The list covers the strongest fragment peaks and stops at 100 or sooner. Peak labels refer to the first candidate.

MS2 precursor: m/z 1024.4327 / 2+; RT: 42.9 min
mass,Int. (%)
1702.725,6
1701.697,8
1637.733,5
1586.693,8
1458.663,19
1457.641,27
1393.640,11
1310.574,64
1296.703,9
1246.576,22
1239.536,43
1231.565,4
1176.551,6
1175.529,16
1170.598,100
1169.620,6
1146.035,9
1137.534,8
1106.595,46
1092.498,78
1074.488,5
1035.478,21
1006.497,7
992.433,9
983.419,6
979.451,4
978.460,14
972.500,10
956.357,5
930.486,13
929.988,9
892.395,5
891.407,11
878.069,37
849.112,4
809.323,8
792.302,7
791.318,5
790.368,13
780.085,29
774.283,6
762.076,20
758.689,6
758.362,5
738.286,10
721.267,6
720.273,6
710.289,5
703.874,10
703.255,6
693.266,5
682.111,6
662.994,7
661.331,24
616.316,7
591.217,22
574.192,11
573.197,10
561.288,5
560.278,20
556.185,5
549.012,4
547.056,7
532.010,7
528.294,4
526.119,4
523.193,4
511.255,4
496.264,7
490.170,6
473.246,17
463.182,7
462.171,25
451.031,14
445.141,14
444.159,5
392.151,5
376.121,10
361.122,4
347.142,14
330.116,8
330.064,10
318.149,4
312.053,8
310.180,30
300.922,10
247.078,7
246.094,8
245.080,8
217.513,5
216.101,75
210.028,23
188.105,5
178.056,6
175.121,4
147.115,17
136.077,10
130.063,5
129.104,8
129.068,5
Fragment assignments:
147.115,y1 +K
310.180,y2 +Y
473.246,y3 +Y
560.278,y4 +S
661.331,y5 +T
790.368,y6 +E
978.460,y8 +ST
1035.478,y9 +G
1092.498,y10 +G
1239.536,y11 +M(ox)
1310.574,y12 +A
1457.641,y13 +F
1586.693,y14 +E
216.101,b2 +TN
347.142,b3 +M
462.171,b4 +D
591.217,b5 +E
738.286,b6 +F
809.323,b7 +A
956.357,b8 +M(ox)
129.104,y1-H2O
1074.488,y10-H2O
1175.529,y11-CH4SO
1246.576,y12-CH4SO
1393.640,y13-CH4SO
330.116,b3-NH3
444.159,b4-H2O
445.141,b4-NH3
574.192,b5-NH3
720.273,b6-H2O
791.318,b7-H2O
792.302,b7-NH3
188.105,a2
710.289,a6
992.433,precursor-CH4SO(2+)
245.080,DE internal
246.094,NM internal
247.078,MD internal
361.122,NMD internal
376.121,MDE internal
392.151,DEF internal
490.170,NMDE internal
523.193,MDEF internal
136.077,Imm-Y
Top candidate: TNMDEFAM(ox)GGSTETSYYK (confidence 0.99)
PTMs: oxidation on M8 | Mass error: +15.7 ppm | Cleavages seen: 15 of 17 | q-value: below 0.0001 | Stretches of unproven order: T1-N2, S11-T12

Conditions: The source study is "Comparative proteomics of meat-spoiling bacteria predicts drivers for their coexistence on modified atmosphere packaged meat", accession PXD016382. The protein sample was treated with trypsin for digestion. The fragmentation method was HCD, and the measurements were made on Q Exactive HF-X.